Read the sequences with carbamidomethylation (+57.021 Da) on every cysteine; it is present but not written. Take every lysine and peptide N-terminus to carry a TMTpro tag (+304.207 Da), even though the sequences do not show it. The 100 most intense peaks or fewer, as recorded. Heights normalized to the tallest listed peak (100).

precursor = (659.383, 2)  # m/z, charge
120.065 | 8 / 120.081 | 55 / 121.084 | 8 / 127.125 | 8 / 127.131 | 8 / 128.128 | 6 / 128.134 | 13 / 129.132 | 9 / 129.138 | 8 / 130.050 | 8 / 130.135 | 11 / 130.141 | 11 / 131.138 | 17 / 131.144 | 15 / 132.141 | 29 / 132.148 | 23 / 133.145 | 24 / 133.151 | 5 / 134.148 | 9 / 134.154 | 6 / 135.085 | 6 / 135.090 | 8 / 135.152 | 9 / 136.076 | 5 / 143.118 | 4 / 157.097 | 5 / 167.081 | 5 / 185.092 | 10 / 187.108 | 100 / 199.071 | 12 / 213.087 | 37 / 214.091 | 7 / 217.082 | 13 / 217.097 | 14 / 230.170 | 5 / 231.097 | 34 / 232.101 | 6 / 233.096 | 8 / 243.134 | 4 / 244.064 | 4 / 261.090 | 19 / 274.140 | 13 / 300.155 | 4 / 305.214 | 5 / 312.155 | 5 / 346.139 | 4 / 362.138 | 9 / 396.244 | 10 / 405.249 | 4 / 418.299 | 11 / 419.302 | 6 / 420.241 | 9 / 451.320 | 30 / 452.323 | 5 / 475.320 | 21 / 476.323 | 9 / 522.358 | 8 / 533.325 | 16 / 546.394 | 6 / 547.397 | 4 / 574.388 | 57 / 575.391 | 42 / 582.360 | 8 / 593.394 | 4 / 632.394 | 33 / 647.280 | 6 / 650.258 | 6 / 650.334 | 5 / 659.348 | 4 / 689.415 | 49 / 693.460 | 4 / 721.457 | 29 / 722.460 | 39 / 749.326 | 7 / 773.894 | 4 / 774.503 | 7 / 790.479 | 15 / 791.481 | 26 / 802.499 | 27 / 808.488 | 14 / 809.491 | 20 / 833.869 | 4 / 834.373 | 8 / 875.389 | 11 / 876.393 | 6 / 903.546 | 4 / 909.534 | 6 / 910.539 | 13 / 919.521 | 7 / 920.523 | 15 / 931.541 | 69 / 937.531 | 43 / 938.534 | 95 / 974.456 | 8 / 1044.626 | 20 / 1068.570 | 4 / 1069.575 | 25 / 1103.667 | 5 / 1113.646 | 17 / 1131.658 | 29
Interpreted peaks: 187.108 y2 | 931.541 b6 | 689.415 b4 | 632.394 b3 | 1131.658 b8 | 132.141 tag reporter | 802.499 b5 | 133.145 tag reporter | 132.148 tag reporter | 1044.626 b7 | 131.138 tag reporter | 1113.646 b8-18 | 533.325 b2 | 131.144 tag reporter | 274.140 y3 | 128.134 tag reporter | 130.141 tag reporter | 130.135 tag reporter | 129.132 tag reporter | 134.148 tag reporter | 135.152 tag reporter | 420.241 b1 | 127.131 tag reporter | 129.138 tag reporter | 127.125 tag reporter | 774.503 a5 | 128.128 tag reporter | 134.154 tag reporter | 133.151 tag reporter | 1103.667 a8 | 305.214 cleaved tag | 903.546 a6 | 300.155 GLE internal
Best candidate: DLVGLELSPA
Probability correct: 99%
Molecular formula: C53[13C]7H101N11[15N]2O19; Calculated monoisotopic mass: 1316.7512 Da; Share of listed intensity explained: 39%; Cleavages seen: 8 of 9; Specificity: one end was not made by the enzyme

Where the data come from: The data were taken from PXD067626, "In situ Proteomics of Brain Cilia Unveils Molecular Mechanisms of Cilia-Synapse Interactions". Organism of origin: Mus musculus. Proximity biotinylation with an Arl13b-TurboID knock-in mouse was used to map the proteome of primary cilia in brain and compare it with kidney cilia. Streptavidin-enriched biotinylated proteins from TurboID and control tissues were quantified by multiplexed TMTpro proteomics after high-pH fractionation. Sample conditions: extract: streptavidin-enriched biotinylated proteins; fraction: fraction 4. Proteolysis: trypsin. For these spectra the fragmentation method was HCD.